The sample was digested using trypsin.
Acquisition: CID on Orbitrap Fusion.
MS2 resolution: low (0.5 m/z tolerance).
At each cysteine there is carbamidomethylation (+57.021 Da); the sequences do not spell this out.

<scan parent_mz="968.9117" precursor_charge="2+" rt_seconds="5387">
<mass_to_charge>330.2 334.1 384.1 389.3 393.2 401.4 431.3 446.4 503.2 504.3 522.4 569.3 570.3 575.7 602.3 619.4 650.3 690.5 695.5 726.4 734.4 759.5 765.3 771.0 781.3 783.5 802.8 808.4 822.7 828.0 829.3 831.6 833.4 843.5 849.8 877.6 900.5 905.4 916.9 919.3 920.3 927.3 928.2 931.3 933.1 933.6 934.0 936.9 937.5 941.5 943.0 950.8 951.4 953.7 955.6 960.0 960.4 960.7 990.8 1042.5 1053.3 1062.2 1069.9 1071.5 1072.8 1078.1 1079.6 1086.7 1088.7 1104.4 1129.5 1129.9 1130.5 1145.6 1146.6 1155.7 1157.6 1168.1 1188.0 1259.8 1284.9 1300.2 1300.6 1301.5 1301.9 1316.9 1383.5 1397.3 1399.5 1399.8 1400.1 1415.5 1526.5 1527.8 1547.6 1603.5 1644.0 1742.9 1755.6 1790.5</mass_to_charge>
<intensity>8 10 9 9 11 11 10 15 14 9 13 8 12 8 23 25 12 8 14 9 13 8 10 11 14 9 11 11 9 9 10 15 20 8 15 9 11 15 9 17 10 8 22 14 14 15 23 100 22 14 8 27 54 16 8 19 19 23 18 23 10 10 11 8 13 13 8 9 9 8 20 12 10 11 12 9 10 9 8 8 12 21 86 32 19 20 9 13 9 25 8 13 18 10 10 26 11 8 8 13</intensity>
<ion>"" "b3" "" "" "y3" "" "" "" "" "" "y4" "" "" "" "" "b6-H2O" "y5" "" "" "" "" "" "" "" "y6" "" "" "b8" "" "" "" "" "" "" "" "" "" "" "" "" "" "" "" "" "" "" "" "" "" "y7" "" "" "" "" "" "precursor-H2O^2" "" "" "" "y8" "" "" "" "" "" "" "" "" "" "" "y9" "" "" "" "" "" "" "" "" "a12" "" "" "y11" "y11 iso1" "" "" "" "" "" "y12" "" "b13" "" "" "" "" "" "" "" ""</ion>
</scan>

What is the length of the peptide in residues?
Residues: 17.

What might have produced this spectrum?
1. M[Oxidation]SVGFVGNSTCMQEVM[Oxidation]K (confidence 0.99)

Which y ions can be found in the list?
y3, y4, y5, y6, y7, y8, y9, y11 and y12.

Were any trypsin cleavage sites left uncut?
Zero.

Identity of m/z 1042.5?
The ion observed at m/z 1042.5 is y8. It represents the last 8 residues (TCMQEVMK), charge 1+.